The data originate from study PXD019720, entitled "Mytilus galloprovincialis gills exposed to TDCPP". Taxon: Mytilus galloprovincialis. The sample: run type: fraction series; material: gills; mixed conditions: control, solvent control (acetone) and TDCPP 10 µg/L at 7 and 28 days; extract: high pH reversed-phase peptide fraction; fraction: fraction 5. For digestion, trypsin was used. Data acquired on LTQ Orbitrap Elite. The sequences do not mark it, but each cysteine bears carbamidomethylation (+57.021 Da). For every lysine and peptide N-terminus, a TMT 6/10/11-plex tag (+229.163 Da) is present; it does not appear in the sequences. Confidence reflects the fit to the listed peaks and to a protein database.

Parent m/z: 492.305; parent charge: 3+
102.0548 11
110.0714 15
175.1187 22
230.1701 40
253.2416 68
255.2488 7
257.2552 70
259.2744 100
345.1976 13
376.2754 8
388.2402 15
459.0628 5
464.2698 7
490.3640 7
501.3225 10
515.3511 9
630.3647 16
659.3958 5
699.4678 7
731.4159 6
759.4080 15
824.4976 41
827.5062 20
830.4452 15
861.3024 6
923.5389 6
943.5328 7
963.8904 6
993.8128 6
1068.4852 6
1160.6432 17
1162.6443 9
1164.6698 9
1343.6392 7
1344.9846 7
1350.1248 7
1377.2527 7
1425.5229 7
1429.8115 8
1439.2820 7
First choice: SALEEALKR
Confidence in the match: 0.99
Modified residues: only the fixed ones
Molecular formula: C59[13C]8H117N15[15N]2O19
Calculated monoisotopic mass: 1473.8921 Da
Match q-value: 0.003
Protein: EF-hand domain-containing protein (MGAL_10B057750, A0A8B6FD99)
Position in protein: 218-226
Organism: Mytilus galloprovincialis
Precursor neutral mass: 1473.893 Da
Order not shown by the fragments: S1-A2
Fragment matches:
102.0548: imm E
175.1187: y1
230.1701: whole tag
388.2402: b2
501.3225: b3
515.3511: y2-NH3
630.3647: b4
699.4678: y4-NH3
731.4159: a5
759.4080: b5
830.4452: b6
943.5328: b7